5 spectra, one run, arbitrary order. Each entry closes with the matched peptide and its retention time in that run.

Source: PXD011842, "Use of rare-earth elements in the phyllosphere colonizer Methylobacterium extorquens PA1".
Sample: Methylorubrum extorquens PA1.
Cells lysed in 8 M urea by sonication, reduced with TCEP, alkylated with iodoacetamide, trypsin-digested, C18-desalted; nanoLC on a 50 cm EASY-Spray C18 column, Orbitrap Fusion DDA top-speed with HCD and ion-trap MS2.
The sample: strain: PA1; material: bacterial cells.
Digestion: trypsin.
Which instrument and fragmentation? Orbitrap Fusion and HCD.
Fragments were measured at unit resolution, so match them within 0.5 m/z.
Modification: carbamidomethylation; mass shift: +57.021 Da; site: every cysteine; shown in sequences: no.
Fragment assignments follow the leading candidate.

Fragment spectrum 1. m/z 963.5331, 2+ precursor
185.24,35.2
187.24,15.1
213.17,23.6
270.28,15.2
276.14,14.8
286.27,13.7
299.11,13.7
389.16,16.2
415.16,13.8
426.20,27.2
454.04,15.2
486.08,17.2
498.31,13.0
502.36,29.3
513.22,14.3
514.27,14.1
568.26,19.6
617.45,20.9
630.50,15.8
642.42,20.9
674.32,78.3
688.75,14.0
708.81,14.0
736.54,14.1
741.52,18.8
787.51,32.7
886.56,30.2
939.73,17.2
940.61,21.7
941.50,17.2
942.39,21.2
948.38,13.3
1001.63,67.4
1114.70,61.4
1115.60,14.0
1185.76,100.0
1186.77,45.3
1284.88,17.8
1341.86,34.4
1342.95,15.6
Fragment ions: a2 = 185.24; b2 = 213.17; b3 = 270.28; y2 = 276.14; y3 = 389.16; y4 = 502.36; b5 = 514.27; y5 = 617.45; b7 = 642.42; y6 = 674.32; b8 = 741.52; y7 = 787.51; y8 = 886.56; y9 = 1001.63; y10 = 1114.70; y10 iso1 = 1115.60; y11 = 1185.76; y11 iso1 = 1186.77; y12 = 1284.88; y13 = 1341.86; y13 iso1 = 1342.95
Proposed sequence: VLGEDAGVALDVLGDILTR
Certainty: 0.99
Other contenders: nothing close
Retention time: 108.8 min

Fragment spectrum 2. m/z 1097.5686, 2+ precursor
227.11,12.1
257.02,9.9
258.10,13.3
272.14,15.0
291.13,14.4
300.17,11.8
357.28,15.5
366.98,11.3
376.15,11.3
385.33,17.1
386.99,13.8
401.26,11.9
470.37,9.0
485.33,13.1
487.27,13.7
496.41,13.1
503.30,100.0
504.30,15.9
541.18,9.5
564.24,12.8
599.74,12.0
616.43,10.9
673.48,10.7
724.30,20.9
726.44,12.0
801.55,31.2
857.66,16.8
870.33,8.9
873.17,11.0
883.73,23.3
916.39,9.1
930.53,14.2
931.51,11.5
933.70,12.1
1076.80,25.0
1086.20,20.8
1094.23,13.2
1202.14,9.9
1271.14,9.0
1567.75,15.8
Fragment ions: b2 = 227.11; y3 = 291.13; a3 = 300.17; a4 = 357.28; b4 = 385.33; a5 = 470.37; y5-H2O = 485.33; y5 = 503.30; y5 iso1 = 504.30; y6 = 616.43; y7 = 673.48; b7 = 726.44; y9 = 801.55; y10 = 930.53; y15 = 1567.75
Proposed sequence: LITGIEVFDLYEGAGIPDGSK
Certainty: 0.99
Other contenders: nothing close
Retention time: 102.4 min

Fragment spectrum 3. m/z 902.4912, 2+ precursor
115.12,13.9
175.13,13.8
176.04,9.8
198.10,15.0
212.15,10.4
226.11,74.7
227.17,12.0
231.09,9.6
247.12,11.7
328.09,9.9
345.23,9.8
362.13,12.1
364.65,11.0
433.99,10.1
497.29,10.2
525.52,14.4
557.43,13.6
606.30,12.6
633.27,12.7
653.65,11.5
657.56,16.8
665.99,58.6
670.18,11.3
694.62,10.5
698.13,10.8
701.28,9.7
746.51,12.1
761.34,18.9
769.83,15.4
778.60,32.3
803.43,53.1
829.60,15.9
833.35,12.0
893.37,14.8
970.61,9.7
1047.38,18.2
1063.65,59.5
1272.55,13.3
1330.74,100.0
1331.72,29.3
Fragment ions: y1 = 175.13; b2-H2O = 231.09; b3-H2O = 328.09; y6 = 633.27; y13^2+ = 665.99; y7 = 746.51; y15^2+ = 778.60; y8 = 803.43; precursor-H2O^2+ = 893.37; y10 = 1063.65; b12 = 1272.55; y13 = 1330.74; y13 iso1 = 1331.72
Proposed sequence: FTPQPGIFLGLTTAANR
Certainty: 0.99
Other contenders: nothing close
Retention time: 85.3 min

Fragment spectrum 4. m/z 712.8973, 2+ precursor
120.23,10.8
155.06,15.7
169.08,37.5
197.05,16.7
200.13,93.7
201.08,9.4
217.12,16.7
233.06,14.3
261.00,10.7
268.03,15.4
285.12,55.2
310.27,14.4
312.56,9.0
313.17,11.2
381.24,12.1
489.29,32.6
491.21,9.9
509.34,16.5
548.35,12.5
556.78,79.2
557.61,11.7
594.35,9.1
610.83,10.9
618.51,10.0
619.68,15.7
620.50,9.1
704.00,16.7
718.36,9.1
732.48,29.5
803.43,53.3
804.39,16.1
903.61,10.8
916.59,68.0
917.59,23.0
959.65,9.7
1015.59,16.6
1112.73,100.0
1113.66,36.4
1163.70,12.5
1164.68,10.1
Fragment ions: b3 = 200.13; b4 = 313.17; y5 = 489.29; b6-H2O = 491.21; b6 = 509.34; y11^2+ = 556.78; y6 = 618.51; precursor-H2O^2+ = 704.00; y7 = 732.48; y8 = 803.43; y8 iso1 = 804.39; y9 = 916.59; y9 iso1 = 917.59; y10 = 1015.59; y11 = 1112.73; y11 iso1 = 1113.66; b13 = 1163.70; b13 iso1 = 1164.68
Proposed sequence: AGALPVLANEGGLSR
Certainty: 0.99
Other contenders: nothing close
Retention time: 59.5 min

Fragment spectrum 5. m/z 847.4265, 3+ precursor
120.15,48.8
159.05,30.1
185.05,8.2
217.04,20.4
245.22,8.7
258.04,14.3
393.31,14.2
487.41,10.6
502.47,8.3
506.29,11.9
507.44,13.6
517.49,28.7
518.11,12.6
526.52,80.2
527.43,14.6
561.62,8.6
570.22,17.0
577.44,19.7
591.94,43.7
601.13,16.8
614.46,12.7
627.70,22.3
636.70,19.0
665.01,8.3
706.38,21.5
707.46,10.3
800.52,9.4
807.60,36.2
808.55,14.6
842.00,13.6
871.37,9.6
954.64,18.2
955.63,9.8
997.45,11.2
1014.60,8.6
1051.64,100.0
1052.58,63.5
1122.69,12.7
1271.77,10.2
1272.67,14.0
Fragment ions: immonium F = 120.15; immonium W = 159.05; y3 = 393.31; y4 = 506.29; y9^2+ = 526.52; y5 = 577.44; b10^2+ = 601.13; b11^2+ = 636.70; y6 = 706.38; y6 iso1 = 707.46; b6 = 800.52; y7 = 807.60; y7 iso1 = 808.55; y16^2+ or b7 = 871.37; y8 = 954.64; y8 iso1 = 955.63; y9 = 1051.64; y9 iso1 = 1052.58; y10 = 1122.69; b11 = 1271.77
Proposed sequence: WALYHEALDTAFAPFTEALFAR
Certainty: 0.99
Other contenders: nothing close
Retention time: 105.9 min